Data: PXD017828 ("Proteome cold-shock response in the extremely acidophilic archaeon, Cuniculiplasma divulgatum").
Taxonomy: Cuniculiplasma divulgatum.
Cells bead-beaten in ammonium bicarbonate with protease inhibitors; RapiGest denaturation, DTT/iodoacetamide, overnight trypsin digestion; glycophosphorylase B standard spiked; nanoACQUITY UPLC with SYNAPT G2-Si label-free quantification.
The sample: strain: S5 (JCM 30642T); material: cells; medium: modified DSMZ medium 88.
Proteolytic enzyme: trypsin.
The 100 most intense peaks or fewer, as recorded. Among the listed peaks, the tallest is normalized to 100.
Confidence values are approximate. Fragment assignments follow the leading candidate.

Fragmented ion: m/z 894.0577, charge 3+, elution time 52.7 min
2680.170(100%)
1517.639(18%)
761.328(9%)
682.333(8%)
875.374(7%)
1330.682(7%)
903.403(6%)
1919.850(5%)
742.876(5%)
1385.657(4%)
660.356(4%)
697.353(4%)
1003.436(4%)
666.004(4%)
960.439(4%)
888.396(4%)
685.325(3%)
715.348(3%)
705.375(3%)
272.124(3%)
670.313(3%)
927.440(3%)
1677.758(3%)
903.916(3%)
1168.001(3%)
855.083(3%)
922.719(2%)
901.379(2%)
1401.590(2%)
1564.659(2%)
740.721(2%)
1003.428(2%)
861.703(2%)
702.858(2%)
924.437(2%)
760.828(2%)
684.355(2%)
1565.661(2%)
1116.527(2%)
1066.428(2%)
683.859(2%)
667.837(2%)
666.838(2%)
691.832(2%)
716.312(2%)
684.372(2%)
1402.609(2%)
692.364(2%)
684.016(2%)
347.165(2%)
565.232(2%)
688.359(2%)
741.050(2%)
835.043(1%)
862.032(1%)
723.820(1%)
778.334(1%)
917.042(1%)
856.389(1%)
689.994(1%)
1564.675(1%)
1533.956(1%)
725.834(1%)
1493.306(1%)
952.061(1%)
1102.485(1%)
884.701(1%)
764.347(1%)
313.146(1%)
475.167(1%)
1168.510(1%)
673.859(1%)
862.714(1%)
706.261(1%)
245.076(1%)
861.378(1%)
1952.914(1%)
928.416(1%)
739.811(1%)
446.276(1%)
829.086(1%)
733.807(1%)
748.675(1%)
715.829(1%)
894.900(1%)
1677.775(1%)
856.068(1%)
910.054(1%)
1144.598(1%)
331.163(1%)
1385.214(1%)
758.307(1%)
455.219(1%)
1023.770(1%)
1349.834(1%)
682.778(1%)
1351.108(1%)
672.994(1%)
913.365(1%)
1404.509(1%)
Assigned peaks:
prec 2680.170
y7 761.328
y8 875.374
b15++ 903.403
b16 1919.850
b16++ 960.439
prec-NH3+++ 888.396
b8 927.440
b14 1677.758
b12 1401.590
b13 1564.659
y9 1003.428
b13 13C 1565.661
y10 1116.527
y3 347.165
b8-H2O++ 455.219
Proposed peptide: HEFGQQTVTEDEYLQNPDAMGDR
Probability correct: 0.90
Chemical formula: C112H166N32O43S
Calculated monoisotopic mass: 2679.1507 Da
Mass error: +0.2 ppm
Matched intensity: 47%
Bonds covered: 7 of 22
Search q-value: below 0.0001
Precursor neutral mass: 2679.151 Da